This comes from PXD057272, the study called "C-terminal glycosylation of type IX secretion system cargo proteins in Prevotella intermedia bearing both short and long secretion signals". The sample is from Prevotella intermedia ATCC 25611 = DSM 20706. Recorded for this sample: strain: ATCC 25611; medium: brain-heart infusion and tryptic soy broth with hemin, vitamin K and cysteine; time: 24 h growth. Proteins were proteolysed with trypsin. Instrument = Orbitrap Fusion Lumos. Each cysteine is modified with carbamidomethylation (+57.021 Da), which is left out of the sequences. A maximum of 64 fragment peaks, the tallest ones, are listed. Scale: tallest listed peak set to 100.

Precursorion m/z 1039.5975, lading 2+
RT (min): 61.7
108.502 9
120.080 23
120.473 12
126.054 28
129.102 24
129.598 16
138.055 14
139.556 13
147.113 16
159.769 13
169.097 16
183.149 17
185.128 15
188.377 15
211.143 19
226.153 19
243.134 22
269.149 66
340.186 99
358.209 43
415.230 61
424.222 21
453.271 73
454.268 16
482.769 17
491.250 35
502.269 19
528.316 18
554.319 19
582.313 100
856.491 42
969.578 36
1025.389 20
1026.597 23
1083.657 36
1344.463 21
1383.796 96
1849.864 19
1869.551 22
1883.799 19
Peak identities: Imm-F (120.08), y1-H2O (129.10), y1 (147.11), internal IP-CO (183.15), internal AL (185.13), internal IP (211.14), internal PK (226.15), internal LE (243.13), b2 (269.15), b3 (340.19), y4 (358.21), y5 (415.23), b4 (453.27), internal PKEF (502.27), y6 (528.32), a5 (554.32), b5 (582.31), y14 (1383.80)
Top candidate: (+26.02)-IEALEIPKEFIGAIIGPGGK
Posterior probability: 40%
Alternatives: another sequence or form, probability 60%
Neutral mass: 2077.180 Da